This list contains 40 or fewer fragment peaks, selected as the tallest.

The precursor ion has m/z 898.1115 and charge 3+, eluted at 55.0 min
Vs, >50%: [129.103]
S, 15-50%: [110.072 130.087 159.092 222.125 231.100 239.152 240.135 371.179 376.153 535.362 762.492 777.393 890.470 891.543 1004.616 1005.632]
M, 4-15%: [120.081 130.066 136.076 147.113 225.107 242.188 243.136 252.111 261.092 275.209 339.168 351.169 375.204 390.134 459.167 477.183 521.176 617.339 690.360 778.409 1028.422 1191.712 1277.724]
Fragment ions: 147.113 is y_1, 275.209 is y_2, 535.362 is y_4, 762.492 is y_6, 1004.616 is y_8, 1277.724 is y_10, 129.103 is y_1-H2O, 130.087 is y_1-NH3, 239.152 is b_2-H2O, 240.135 is b_2-NH3, 371.179 is b_3-NH3, 242.188 is internal LK, 243.136 is internal IE, 252.111 is internal HN, 261.092 is internal ME, 375.204 is internal VQF, 390.134 is internal MEE, 521.176 is internal MEEM, 110.072 is H immonium, 120.081 is F immonium, 159.092 is W immonium
Leading candidate: QKMEEMQQHNMSWIEVQFLKK
How sure: fairly confident, 90%
Not ruled out: none found
Modified residues: none | Molecular formula: C118H186N32O34S3 | Precursor error: +5.8 ppm | Protein: E3 ubiquitin-protein ligase ARIH1 (ARIH1, Q9Y4X5) | Position in protein: 440-460 | Organism: Homo sapiens | Observed mass: 2691.313 Da | Residues the ladder does not order: Q1-M11, S12-W13, I14-E15, V16-Q17, F18-L19

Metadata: organism=Homo sapiens. Proteins were subjected to digestion with trypsin. Tandem mass spectra were obtained by HCD.